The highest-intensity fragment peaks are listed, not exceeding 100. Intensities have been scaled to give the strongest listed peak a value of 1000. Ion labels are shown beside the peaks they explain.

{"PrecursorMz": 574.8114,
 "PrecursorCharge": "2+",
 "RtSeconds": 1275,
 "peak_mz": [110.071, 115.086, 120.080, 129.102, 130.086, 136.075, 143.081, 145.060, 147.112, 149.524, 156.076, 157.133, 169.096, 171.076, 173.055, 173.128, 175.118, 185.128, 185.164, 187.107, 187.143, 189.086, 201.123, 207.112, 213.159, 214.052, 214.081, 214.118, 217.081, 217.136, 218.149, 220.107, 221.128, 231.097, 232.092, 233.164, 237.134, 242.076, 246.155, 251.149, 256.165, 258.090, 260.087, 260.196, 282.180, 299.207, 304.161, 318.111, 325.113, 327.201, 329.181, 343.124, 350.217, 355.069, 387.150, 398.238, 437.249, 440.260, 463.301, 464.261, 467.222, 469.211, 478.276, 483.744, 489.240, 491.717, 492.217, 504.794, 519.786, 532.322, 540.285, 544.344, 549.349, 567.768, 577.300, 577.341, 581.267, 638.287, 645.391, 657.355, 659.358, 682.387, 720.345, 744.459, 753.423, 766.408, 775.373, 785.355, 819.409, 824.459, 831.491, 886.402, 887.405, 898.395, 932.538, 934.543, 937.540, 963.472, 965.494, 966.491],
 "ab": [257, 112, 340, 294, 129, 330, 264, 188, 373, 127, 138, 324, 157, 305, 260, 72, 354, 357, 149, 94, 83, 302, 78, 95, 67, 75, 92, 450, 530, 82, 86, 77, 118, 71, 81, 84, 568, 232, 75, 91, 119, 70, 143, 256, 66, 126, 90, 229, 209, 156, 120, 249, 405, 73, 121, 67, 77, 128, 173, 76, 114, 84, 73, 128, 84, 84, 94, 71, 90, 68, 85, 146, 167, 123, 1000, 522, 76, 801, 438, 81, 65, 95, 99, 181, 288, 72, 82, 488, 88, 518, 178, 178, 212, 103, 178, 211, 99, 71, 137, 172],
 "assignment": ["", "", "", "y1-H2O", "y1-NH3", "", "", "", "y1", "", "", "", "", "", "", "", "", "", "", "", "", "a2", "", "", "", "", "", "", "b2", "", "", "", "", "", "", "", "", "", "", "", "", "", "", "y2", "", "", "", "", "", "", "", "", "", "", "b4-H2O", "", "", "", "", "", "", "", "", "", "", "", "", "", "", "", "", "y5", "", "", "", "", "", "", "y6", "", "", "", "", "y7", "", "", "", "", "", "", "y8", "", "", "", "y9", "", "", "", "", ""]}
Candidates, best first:
#1 TDTSVTGQVLK - high, 99%
Chemical formula: C48H85N13O19
Calculated monoisotopic mass: 1147.6085 Da
Mass error: -0.2 ppm
Intensity explained: 17%
Observed mass: 1147.608 Da
Residues the ladder does not order: T1-D2, G7-V9

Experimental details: Proteins were cut into peptides with trypsin. These are HCD spectra acquired on Orbitrap Fusion.